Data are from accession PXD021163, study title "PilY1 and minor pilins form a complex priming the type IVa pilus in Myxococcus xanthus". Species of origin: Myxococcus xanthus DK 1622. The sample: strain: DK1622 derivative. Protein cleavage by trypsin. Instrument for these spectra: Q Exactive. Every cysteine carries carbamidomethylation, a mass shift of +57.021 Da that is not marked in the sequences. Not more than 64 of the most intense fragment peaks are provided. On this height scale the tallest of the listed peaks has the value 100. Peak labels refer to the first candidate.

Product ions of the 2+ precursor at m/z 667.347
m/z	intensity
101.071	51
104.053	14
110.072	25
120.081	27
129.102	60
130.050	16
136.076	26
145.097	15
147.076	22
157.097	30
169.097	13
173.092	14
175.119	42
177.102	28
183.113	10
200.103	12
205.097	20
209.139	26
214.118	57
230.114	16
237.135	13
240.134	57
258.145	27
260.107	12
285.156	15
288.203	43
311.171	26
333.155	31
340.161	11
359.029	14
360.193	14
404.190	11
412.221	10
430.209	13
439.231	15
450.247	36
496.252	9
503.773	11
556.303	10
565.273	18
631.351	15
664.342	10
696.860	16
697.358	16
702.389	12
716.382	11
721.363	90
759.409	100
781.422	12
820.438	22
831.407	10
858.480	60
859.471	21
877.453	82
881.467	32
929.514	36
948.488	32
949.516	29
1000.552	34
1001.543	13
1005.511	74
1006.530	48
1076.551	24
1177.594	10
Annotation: 175.119 (y1 +R), 450.247 (y3 +FQ), 565.273 (y4 +D), 664.342 (y5 +V), 721.363 (y6 +G), 820.438 (y7 +V), 877.453 (y8 +G), 439.231 (y8²⁺), 948.488 (y9 +A), 1005.511 (y10 +G), 1076.551 (y11 +A), 1177.594 (y12 +T), 157.097 (b2 +GV), 258.145 (b3 +T), 240.134 (b3-H2O), 311.171 (b4-H2O), 496.252 (b7-H2O), 129.102 (a2), 200.103 (internal AGA), 214.118 (internal GVG), 230.114 (internal TAG), 285.156 (internal GAGV), 101.071 (imm(Q)), 120.081 (imm(F))
Peptide call: GVTAGAGVGVDFQR (prob. 99%)
Formula: C57H92N18O19; Calculated mass: 1332.6786 Da; Matched intensity: 49%; Bond coverage: 11 of 13; Neutral mass: 1332.679 Da; Order not fixed by the main ion series: G1-V2, F12-Q13